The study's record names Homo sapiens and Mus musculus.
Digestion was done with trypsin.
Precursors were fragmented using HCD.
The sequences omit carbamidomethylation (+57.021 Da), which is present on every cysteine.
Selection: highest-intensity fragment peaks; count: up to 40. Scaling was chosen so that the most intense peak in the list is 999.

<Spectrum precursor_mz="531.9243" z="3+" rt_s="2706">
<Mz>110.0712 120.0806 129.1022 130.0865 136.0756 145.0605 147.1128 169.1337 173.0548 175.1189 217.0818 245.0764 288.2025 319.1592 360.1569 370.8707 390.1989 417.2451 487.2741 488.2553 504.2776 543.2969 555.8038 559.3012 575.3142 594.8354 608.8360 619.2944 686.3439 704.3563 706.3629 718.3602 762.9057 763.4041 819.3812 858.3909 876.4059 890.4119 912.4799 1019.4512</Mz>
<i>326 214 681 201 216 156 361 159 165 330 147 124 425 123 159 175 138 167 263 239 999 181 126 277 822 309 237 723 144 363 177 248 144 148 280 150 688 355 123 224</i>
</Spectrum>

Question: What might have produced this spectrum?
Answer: KMDLMVGDEASELR
Assignment confidence: 0.99
Runners-up: -

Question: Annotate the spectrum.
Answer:
175.12	y1
288.20	y2
417.25	y3
504.28	y4
575.31	y5
704.36	y6
819.38	y7
876.41	y8
488.26	b4
619.29	b5
718.36	b6
890.41	b8
1019.45	b9
686.34	y6-H2O
858.39	y8-H2O
145.06	internal-GD-CO
173.05	internal-GD
217.08	internal-SE
245.08	internal-DE
360.16	internal-MDL

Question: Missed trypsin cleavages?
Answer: Missed cleavage count: 1; located after K1.